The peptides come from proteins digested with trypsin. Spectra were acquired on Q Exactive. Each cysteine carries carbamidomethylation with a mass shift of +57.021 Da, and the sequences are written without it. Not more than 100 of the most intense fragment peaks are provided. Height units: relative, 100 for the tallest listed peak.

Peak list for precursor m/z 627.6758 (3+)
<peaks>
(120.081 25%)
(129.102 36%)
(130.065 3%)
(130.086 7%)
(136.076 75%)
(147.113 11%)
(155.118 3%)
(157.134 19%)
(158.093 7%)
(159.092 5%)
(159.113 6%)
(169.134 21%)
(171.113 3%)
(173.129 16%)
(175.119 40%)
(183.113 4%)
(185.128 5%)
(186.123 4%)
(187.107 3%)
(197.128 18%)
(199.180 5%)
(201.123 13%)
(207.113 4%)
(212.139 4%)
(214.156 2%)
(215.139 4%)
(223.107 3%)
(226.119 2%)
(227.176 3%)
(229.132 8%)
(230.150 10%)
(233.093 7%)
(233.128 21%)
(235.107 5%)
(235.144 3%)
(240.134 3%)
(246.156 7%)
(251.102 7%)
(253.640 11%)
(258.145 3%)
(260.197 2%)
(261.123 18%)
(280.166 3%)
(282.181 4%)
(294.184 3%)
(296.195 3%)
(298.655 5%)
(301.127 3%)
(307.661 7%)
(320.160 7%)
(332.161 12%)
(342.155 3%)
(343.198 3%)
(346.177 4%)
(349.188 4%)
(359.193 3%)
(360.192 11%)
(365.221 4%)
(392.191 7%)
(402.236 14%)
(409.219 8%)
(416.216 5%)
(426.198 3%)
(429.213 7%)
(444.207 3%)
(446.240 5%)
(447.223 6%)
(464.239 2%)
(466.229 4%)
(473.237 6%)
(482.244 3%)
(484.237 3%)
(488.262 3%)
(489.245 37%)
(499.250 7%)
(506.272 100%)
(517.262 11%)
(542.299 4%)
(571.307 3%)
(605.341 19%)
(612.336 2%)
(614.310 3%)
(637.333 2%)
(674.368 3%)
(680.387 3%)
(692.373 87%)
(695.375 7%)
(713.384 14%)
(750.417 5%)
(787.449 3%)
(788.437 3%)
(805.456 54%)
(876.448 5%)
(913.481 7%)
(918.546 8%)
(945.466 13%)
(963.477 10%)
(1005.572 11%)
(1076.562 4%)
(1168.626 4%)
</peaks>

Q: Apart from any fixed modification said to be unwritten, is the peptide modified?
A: No, none to report.

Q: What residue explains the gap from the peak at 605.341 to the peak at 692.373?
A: The residue mass of serine (S) is 87.032, which matches the gap of 87.032.

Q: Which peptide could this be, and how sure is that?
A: {"TKEGTPVYSILSVPYAR": "99%"}

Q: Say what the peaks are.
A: y1 175.119, y2 246.156, y3 409.219, y4 506.272, y4 2+ 253.640, y5 605.341, y6 692.373, y7 805.456, y8 918.546, y9 1005.572, y10 1168.626, b2 230.150, b3 359.193, b4 416.216, b5 517.262, b6 614.310, b6 2+ 307.661, b7 713.384, b8 876.448, b9 963.477, b9 2+ 482.244, b10 1076.562, y1-NH3 158.093, y2-NH3 229.132, y3-NH3 392.191, y4-H2O 488.262, y4-NH3 489.245, y6-H2O 674.368, y7-H2O 787.449, y7-NH3 788.437, b2-H2O 212.139, b5-H2O 499.250, b6-H2O 2+ 298.655, b7-H2O 695.375, b9-H2O 945.466, b9-H2O 2+ 473.237, int SV-CO 159.113, int PV-CO 169.134, int SI-CO 173.129, int SI-H2O 183.113, int SV 187.107, int PV 197.128, int IL-CO 199.180, int SI 201.123, int YA-CO 207.113, int YS-CO 223.107, int IL 227.176, int YS-H2O 233.093, int PY-CO 233.128, int YA 235.107, int KE-H2O 240.134, int YS 251.102, int KE 258.145, int PY 261.123, int PYA 332.161, int PVY 360.192, int PVYS 447.223, Y immonium 136.076

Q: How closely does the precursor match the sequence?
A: Computed m/z 627.6754, giving +0.6 ppm error.